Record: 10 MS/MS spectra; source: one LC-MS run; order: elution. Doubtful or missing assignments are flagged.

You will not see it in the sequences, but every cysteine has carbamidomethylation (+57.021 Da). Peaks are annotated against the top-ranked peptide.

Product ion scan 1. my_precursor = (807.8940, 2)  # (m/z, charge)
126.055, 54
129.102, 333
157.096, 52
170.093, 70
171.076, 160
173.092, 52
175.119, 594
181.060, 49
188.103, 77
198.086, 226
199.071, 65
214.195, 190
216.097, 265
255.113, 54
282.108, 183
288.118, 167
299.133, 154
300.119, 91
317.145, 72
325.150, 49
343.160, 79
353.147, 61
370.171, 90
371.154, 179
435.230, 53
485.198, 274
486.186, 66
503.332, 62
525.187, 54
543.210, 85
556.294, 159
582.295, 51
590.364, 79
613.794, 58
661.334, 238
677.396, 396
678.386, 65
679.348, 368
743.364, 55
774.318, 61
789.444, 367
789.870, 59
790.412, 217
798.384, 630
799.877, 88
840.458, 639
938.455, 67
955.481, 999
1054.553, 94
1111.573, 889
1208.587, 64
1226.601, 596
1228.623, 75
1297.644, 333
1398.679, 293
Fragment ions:
m/z 175.119: y1
m/z 503.332: y4
m/z 590.364: y5
m/z 677.396: y6
m/z 840.458: y7
m/z 955.481: y8
m/z 1054.553: y9
m/z 1111.573: y10
m/z 556.294: y10²⁺
m/z 1226.601: y11
m/z 613.794: y11²⁺
m/z 1297.644: y12
m/z 1398.679: y13
m/z 743.364: y14²⁺
m/z 216.097: b2
m/z 317.145: b3
m/z 774.318: b8
m/z 938.455: y8-NH3
m/z 1208.587: y11-H2O
m/z 198.086: b2-H2O
m/z 199.071: b2-NH3
m/z 299.133: b3-H2O
m/z 300.119: b3-NH3
m/z 370.171: b4-H2O
m/z 371.154: b4-NH3
m/z 485.198: b5-H2O
m/z 486.186: b5-NH3
m/z 543.210: b6-NH3
m/z 188.103: a2
m/z 798.384: p-H2O²⁺
m/z 129.102: internal GV-CO
m/z 157.096: internal GV
m/z 173.092: internal TA
m/z 288.118: internal TAD
m/z 343.160: internal ADGV
Best match: QSTADGVDYSSSLKR as its M+1 isotope (0.99)
Matched intensity: 77%

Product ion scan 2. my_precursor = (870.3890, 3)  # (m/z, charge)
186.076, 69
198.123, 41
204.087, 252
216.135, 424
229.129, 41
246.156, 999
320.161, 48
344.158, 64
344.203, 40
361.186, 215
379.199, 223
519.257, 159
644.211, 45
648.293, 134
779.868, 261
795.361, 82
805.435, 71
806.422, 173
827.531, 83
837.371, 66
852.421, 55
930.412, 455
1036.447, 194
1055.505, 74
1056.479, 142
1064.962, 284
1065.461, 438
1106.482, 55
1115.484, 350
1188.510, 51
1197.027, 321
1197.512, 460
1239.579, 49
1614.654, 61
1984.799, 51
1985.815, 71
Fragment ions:
m/z 246.156: y2
m/z 361.186: y3
m/z 519.257: y5
m/z 648.293: y6
m/z 795.361: y7
m/z 1239.579: y12
m/z 779.868: y14²⁺
m/z 837.371: y15²⁺
m/z 930.412: y17²⁺
m/z 1036.447: y19²⁺
m/z 1064.962: y20²⁺
m/z 1115.484: y21²⁺
m/z 1197.027: y22²⁺
m/z 216.135: b2
m/z 379.199: b3
m/z 229.129: y2-NH3
m/z 344.158: y3-NH3
m/z 1106.482: y21-H2O²⁺
m/z 198.123: b2-H2O
m/z 1188.510: b11-H2O
m/z 1065.461: y20²⁺ iso1
Best match: SKYTGPDGEDRYGASTQFEASDAR as its M+1 isotope (0.99)
Matched intensity: 74%

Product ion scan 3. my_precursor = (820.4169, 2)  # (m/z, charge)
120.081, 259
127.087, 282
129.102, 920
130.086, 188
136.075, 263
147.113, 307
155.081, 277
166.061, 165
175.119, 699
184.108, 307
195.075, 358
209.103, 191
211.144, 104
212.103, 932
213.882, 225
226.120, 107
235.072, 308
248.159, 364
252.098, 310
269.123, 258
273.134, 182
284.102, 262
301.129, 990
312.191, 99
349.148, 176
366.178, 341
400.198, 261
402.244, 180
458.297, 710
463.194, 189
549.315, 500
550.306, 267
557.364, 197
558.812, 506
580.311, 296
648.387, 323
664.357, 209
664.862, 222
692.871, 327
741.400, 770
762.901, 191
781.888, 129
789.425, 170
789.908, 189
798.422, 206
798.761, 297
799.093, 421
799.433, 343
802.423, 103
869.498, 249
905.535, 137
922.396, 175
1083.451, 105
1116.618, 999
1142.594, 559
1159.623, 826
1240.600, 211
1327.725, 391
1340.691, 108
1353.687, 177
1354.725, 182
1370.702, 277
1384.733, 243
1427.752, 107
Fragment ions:
m/z 147.113: y1
m/z 248.159: y2
m/z 458.297: y4
m/z 557.364: y5
m/z 301.129: b2
m/z 400.198: b3
m/z 1083.451: b9
m/z 129.102: y1-H2O
m/z 130.086: y1-NH3
m/z 273.134: a2
m/z 120.081: immonium F
m/z 136.075: immonium Y
Best match: YHVNSFGYDVPLTK (0.80)

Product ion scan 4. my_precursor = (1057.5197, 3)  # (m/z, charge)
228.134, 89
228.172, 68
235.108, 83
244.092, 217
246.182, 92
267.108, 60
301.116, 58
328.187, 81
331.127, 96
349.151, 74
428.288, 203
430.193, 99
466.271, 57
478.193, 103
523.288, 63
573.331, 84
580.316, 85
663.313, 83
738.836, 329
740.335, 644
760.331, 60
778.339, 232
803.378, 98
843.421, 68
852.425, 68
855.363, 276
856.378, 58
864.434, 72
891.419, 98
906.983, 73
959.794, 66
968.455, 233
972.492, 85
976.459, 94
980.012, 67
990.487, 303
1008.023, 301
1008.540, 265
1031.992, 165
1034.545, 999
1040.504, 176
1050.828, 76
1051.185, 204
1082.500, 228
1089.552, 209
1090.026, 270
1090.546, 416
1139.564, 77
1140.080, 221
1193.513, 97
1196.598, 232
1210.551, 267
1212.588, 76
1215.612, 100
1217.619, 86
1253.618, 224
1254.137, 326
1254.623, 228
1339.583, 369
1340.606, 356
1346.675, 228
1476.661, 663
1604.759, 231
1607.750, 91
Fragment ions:
m/z 246.182: y2
m/z 466.271: y4
m/z 523.288: y5
m/z 580.316: y6
m/z 740.335: y7
m/z 855.363: y8
m/z 968.455: y9
m/z 1082.500: y10
m/z 1210.551: y11
m/z 1339.583: y12
m/z 1476.661: y13
m/z 738.836: y13²⁺
m/z 1604.759: y14
m/z 852.425: y15²⁺
m/z 976.459: y17²⁺
m/z 1040.504: y18²⁺
m/z 1090.026: y19²⁺
m/z 1139.564: y20²⁺
m/z 1253.618: y22²⁺
m/z 235.108: b2
m/z 349.151: b3
m/z 478.193: b4
m/z 663.313: b6
m/z 778.339: b7
m/z 891.419: b8
m/z 990.487: b9
m/z 1089.552: b10
m/z 1217.619: b11
m/z 980.012: b17²⁺
m/z 228.172: y2-H2O
m/z 1193.513: y11-NH3
m/z 843.421: y15-H2O²⁺
m/z 1031.992: y18-NH3²⁺
m/z 760.331: b7-H2O
m/z 972.492: b9-H2O
m/z 1346.675: b12-H2O
m/z 906.983: b16-NH3²⁺
m/z 1050.828: p-H2O³⁺
m/z 1051.185: p-NH3³⁺
m/z 228.134: internal VQ
m/z 244.092: internal NE
m/z 267.108: internal HE
m/z 301.116: internal NEG
m/z 328.187: internal DLV
m/z 331.127: internal SNE
m/z 430.193: internal EGKD
m/z 1090.546: b10 iso1
Best match: FSNEGKDLVVQFTVKHEQNIDCGGGYVK as its M+2 isotope (0.99)
Matched intensity: 68%

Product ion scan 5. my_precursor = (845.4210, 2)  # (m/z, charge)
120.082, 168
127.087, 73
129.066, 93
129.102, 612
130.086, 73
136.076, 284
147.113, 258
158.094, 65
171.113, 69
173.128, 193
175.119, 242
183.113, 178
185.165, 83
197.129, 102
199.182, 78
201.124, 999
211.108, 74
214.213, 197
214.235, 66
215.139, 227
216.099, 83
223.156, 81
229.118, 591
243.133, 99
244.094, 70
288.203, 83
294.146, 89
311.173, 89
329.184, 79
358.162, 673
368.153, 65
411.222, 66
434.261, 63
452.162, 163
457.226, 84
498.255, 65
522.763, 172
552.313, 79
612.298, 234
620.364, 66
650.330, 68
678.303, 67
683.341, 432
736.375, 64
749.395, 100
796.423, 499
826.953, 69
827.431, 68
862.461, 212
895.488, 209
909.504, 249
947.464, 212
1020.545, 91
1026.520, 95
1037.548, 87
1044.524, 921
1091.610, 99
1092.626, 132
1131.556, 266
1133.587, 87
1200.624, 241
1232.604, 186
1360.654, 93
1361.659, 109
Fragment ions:
m/z 147.113: y1
m/z 434.261: y4
m/z 620.364: y6
m/z 947.464: y9
m/z 1044.524: y10
m/z 522.763: y10²⁺
m/z 1131.556: y11
m/z 1232.604: y12
m/z 229.118: b2
m/z 358.162: b3
m/z 457.226: b4
m/z 129.102: y1-H2O
m/z 130.086: y1-NH3
m/z 1026.520: y10-H2O
m/z 211.108: b2-H2O
m/z 201.124: a2
m/z 215.139: internal IE-CO
m/z 243.133: internal IE
Best match: DIEVTSPPDDSVSSLK as its M+1 isotope (0.99)
Matched intensity: 48%

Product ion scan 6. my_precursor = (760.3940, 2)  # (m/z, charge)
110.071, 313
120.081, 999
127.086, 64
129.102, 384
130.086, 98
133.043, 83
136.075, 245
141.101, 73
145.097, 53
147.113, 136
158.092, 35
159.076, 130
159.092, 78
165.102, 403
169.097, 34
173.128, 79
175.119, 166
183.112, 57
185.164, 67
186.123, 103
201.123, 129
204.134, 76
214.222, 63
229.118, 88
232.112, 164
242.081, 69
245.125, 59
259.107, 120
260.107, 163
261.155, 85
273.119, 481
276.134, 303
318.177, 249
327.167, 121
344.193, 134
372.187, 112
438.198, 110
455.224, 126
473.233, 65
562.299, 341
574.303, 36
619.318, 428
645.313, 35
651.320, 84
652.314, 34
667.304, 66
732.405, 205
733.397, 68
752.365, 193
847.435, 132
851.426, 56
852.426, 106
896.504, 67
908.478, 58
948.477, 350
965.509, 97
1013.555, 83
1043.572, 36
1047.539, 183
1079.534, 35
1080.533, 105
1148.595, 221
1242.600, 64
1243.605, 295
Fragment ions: none
Best match: none found

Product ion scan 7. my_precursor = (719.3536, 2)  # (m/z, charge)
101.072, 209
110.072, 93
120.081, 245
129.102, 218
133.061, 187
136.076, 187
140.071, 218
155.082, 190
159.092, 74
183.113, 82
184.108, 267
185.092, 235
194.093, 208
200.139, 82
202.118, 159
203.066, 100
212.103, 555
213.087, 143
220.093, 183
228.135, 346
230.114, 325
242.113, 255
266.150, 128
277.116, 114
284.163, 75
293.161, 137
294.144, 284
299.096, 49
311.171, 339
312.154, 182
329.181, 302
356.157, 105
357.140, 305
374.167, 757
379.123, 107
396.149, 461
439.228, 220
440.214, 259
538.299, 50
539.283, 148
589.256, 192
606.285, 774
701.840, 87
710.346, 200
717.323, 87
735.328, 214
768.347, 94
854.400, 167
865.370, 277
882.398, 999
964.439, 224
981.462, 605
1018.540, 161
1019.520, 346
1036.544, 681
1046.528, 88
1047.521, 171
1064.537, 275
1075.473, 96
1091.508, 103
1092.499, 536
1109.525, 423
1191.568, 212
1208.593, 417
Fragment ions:
m/z 133.061: y1
m/z 220.093: y2
m/z 277.116: y3
m/z 374.167: y4
m/z 735.328: y7
m/z 882.398: y8
m/z 981.462: y9
m/z 1109.525: y10
m/z 1208.593: y11
m/z 230.114: b2
m/z 329.181: b3
m/z 854.400: b7
m/z 1064.537: b9
m/z 203.066: y2-NH3
m/z 356.157: y4-H2O
m/z 357.140: y4-NH3
m/z 717.323: y7-H2O
m/z 865.370: y8-NH3
m/z 964.439: y9-NH3
m/z 1091.508: y10-H2O
m/z 1092.499: y10-NH3
m/z 1191.568: y11-NH3
m/z 212.103: b2-H2O
m/z 213.087: b2-NH3
m/z 311.171: b3-H2O
m/z 312.154: b3-NH3
m/z 439.228: b4-H2O
m/z 440.214: b4-NH3
m/z 538.299: b5-H2O
m/z 539.283: b5-NH3
m/z 1046.528: b9-H2O
m/z 1047.521: b9-NH3
m/z 101.072: a1
m/z 202.118: a2
m/z 1036.544: a9
m/z 710.346: p-H2O²⁺
m/z 155.082: internal PG
m/z 200.139: internal VQ-CO
m/z 228.135: internal VQ
m/z 242.113: internal PGS
m/z 120.081: immonium F
Best match: QTVQVFEPLPGSN and a sodium ion in place of a proton (+21.982 Da), position not fixed by the fragments (0.90)

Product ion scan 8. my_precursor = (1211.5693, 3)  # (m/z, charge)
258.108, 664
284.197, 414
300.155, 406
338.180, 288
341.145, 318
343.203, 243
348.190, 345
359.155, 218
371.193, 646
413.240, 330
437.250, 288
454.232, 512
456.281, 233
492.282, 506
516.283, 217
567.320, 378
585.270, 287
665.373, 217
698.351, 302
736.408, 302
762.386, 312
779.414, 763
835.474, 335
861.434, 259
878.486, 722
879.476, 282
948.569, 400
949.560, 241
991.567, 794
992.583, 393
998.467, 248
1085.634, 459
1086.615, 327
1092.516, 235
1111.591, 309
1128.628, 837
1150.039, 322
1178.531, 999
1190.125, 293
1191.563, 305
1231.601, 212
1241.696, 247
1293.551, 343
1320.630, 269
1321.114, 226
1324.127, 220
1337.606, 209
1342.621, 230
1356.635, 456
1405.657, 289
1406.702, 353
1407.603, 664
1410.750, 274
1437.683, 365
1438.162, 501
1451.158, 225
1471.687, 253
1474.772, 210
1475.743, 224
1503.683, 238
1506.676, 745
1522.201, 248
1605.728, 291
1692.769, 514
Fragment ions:
m/z 338.180: y2
m/z 437.250: y3
m/z 665.373: y5
m/z 779.414: y6
m/z 878.486: y7
m/z 991.567: y8
m/z 1128.628: y9
m/z 1241.696: y10
m/z 284.197: b3
m/z 413.240: b4
m/z 762.386: y6-NH3
m/z 1111.591: y9-NH3
m/z 567.320: b6-H2O
m/z 698.351: b7-H2O
m/z 258.108: internal GEA
m/z 300.155: internal LGE
m/z 359.155: internal GEAT
m/z 371.193: internal LGEA
Best match: ILGEATMYADNIDTEYEADM[+15.9949]ELHLVNGK[+43.0058]VYR (0.35)

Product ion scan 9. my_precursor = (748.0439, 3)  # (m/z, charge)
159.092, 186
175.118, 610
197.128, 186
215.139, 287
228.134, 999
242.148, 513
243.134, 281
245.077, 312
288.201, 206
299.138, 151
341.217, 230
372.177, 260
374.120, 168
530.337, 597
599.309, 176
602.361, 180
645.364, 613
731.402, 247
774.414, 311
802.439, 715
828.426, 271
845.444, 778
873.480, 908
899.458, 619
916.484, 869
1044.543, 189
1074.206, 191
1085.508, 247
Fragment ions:
m/z 175.118: y1
m/z 288.201: y2
m/z 530.337: y4
m/z 645.364: y5
m/z 774.414: y6
m/z 845.444: y7
m/z 916.484: y8
m/z 1044.543: y9
m/z 228.134: b2
m/z 341.217: b3
m/z 599.309: b5
m/z 1085.508: b9
m/z 828.426: y7-NH3
m/z 899.458: y8-NH3
m/z 215.139: internal IE-CO
m/z 242.148: internal QI
m/z 243.134: internal IE
m/z 245.077: internal ED
m/z 372.177: internal IEE
m/z 374.120: internal EDE
Best match: VQIEELEDELQAAEDAK[+43.0058]LR (0.90)
Matched intensity: 76%

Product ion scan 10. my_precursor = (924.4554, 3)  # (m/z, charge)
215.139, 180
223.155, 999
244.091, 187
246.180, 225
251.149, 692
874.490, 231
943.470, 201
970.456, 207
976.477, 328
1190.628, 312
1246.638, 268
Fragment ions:
m/z 246.180: y2
m/z 976.477: y8
m/z 251.149: b2
m/z 970.456: b9
m/z 223.155: a2
m/z 215.139: internal TI
m/z 244.091: internal QD
Best match: HLFDGTIDAIIDHMTLMLQDQDVK as its M+2 isotope (0.55)

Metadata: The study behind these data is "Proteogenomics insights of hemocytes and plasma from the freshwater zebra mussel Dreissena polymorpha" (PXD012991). Organism: Dreissena polymorpha. Proteins were subjected to digestion with trypsin. Spectra were acquired on Q Exactive.